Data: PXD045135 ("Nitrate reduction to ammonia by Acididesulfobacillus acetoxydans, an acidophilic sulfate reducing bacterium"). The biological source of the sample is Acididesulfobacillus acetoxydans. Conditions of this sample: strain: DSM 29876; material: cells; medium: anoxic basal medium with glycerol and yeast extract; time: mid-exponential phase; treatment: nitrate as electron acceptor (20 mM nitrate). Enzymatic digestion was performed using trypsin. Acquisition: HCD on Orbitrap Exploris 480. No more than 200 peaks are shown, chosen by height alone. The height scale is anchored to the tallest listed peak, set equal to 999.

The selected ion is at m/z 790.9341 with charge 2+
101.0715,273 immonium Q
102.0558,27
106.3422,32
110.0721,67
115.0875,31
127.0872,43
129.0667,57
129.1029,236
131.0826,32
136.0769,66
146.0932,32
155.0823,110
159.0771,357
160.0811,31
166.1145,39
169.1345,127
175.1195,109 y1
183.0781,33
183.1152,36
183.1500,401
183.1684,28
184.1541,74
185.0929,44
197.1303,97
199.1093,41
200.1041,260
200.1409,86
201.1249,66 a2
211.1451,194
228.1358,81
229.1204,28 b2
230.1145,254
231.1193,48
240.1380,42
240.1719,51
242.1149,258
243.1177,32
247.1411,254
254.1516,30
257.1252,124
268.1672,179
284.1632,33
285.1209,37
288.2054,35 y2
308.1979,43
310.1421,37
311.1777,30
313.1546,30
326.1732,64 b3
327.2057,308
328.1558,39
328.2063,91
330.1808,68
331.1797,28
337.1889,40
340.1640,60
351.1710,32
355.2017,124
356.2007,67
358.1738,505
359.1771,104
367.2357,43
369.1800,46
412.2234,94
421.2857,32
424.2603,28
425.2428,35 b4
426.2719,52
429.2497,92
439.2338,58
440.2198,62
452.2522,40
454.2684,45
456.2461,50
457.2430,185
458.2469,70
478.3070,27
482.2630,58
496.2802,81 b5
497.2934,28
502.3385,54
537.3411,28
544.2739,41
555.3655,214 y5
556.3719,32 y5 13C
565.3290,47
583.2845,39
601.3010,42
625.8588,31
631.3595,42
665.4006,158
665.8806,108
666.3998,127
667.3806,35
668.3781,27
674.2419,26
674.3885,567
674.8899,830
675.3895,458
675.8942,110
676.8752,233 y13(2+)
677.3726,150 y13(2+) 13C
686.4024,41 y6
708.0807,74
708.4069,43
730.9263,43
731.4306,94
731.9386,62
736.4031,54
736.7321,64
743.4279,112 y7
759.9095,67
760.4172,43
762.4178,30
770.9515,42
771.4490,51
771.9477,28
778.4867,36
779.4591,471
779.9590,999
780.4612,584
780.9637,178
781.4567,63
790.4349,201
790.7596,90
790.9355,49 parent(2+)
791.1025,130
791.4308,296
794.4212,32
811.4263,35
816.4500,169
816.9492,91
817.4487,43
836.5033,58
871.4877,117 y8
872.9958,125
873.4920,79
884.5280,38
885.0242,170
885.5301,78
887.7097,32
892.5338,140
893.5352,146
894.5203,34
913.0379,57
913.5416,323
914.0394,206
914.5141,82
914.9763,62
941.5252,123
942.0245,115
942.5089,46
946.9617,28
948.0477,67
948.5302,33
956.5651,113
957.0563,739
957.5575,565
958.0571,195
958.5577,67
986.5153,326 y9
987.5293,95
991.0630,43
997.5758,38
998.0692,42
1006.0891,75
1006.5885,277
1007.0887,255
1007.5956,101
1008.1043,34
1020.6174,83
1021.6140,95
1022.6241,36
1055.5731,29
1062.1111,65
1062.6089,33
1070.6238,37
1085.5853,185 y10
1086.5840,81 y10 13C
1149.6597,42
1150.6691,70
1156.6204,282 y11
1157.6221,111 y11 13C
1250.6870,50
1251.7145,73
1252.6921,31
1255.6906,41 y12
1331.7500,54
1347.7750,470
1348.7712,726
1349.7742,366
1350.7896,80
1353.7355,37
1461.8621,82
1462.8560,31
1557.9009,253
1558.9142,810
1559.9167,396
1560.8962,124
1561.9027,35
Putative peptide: DLPVAVDQGMPGLLR
ID confidence: very likely
Modified residues: none | Elemental formula: C69H117N19O21S | Mass error: +9.1 ppm | Bonds covered: 11 of 14 | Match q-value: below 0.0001 | Source protein: 1-deoxy-D-xylulose 5-phosphate reductoisomerase (dxr, A0A8S0XZQ8) | Neutral mass: 1579.854 Da | Residues whose order the peaks leave open: D1-L2, P11-L13